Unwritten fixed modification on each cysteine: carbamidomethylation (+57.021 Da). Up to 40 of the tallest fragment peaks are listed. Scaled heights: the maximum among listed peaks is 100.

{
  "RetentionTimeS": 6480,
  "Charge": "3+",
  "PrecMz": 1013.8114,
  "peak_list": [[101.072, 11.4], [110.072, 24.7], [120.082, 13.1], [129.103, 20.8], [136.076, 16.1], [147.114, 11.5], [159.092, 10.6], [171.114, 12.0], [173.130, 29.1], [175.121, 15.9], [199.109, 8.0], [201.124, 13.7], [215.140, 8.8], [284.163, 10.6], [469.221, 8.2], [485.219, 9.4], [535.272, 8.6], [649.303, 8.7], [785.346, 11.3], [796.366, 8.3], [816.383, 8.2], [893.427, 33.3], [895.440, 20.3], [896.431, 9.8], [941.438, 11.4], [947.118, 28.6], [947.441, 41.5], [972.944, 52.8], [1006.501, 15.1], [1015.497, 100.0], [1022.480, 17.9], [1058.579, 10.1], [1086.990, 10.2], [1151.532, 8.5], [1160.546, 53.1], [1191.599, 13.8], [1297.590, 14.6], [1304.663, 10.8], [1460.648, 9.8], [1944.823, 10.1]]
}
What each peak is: {"imm Q": 101.072, "imm H": 110.072, "imm Y": 136.076, "imm W": 159.092, "a2": 173.130, "y1": 175.121, "b2": 201.124, "int. GPWQ": 469.221, "int. PCVQ": 485.219, "y4": 535.272, "y11^2": 649.303, "int. PCVQYH": 785.346, "y16^2": 972.944, "y17^2": 1022.480, "y18^2": 1086.990, "b20-NH3^2": 1151.532, "y10": 1160.546, "y11": 1297.590, "y12": 1460.648}
Candidates, best first:
- TVPTGPWQEVPCVQYHPDLNGETQMR, 90%
Modified residues: only the fixed ones
Theoretical neutral mass: 3038.4015 Da
Precursor mass error: +3.6 ppm
Matched intensity: 45%
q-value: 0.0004
Taxon: Candida albicans
Stretches of unproven order: T1-V2, P3-Q8, P11-Q14, P17-E22, T23-M25

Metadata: The sample was sourced from Candida albicans. Experimental condition: material: isolated mitochondria; extract: FASP trypsin digest. enzyme=trypsin. Acquisition: HCD on LTQ Orbitrap Elite.